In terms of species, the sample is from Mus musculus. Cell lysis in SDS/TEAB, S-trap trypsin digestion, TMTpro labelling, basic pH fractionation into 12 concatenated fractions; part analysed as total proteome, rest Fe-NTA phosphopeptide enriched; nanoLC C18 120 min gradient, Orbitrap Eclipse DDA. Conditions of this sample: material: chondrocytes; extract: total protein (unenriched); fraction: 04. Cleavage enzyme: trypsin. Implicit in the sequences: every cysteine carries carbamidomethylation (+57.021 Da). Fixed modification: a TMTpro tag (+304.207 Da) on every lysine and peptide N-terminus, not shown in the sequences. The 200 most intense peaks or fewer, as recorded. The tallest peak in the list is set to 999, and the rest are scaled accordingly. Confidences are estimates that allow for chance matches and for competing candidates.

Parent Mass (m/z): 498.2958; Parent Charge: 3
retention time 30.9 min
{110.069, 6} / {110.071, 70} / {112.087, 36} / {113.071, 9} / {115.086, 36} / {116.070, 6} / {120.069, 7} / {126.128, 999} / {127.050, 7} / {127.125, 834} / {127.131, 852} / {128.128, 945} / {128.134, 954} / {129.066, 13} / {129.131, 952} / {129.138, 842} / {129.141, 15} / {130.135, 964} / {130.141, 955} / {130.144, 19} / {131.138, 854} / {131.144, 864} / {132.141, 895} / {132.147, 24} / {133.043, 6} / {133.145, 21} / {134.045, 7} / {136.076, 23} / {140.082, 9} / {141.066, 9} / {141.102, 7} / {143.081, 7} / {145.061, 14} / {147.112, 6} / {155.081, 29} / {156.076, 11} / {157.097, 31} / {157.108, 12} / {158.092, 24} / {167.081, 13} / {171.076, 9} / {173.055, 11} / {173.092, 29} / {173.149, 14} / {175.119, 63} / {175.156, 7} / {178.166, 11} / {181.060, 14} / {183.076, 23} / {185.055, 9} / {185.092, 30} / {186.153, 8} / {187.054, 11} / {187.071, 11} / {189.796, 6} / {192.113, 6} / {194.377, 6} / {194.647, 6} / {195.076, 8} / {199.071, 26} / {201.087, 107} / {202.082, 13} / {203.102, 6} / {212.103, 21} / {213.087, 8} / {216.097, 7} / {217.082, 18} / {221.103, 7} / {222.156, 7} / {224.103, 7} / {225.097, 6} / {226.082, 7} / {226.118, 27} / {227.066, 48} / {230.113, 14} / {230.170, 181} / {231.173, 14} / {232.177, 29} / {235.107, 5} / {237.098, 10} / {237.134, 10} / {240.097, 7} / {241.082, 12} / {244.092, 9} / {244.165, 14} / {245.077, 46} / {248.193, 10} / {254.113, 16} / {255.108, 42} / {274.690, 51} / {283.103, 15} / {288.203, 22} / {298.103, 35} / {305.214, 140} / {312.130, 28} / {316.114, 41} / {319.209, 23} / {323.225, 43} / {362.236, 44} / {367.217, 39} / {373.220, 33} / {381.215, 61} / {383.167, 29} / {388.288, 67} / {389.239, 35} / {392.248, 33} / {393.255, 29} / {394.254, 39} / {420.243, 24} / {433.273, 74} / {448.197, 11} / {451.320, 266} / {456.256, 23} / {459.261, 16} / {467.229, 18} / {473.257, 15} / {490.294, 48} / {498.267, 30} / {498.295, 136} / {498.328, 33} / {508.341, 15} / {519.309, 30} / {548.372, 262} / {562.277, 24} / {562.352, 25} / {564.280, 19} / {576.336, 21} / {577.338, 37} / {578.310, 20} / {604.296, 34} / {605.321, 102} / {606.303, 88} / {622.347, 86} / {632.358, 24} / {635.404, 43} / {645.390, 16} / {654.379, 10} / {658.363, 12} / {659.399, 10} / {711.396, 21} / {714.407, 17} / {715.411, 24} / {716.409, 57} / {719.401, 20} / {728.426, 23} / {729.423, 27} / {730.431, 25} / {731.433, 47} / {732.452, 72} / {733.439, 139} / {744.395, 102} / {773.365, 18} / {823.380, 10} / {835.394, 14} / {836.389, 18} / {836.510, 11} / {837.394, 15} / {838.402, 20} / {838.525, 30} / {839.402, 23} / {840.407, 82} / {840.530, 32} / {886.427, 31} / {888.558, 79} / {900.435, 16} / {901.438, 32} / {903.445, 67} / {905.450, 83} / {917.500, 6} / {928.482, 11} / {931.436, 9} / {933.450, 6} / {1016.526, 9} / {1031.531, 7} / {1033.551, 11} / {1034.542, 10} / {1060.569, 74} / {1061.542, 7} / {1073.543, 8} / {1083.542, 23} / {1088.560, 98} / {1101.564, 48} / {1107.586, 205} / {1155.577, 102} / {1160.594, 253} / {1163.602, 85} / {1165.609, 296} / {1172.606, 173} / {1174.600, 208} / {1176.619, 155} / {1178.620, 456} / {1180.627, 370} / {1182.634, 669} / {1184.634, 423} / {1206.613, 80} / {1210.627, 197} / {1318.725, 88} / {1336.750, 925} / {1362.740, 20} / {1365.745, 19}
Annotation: [(451.320, "y1+ +K"), (548.372, "y2+ +P"), (274.690, "y2++"), (635.404, "y3+ +S"), (732.452, "y4+ +P"), (888.558, "y5+ +R"), (362.236, "b1+ +G"), (433.273, "b2+ +A"), (490.294, "b3+ +G"), (605.321, "b4+ +D"), (381.215, "b5++ +R"), (473.257, "b7++ +PS"), (744.395, "b5-NH3+"), (928.482, "b7-NH3+"), (498.295, "precursor+++"), (112.087, "Imm-R-NH3"), (305.214, "cleaved tag"), (126.128, "reporter"), (127.125, "reporter"), (127.131, "reporter"), (128.128, "reporter"), (128.134, "reporter"), (129.131, "reporter"), (129.138, "reporter"), (129.141, "reporter"), (130.135, "reporter"), (130.141, "reporter"), (130.144, "reporter"), (131.138, "reporter"), (131.144, "reporter"), (132.141, "reporter"), (132.147, "reporter"), (133.145, "reporter")]
Candidate sequences:
- GAGDRPSPK (90%)
Theoretical neutral mass: 1491.8655 Da
Intensity explained: 60%
Cleavages seen: 8 of 8
From protein: ATPase family AAA domain-containing protein 3A (Atad3a, Q925I1)
Protein positions: 35-43
Taxon: Mus musculus
Order not fixed by the main ion series: none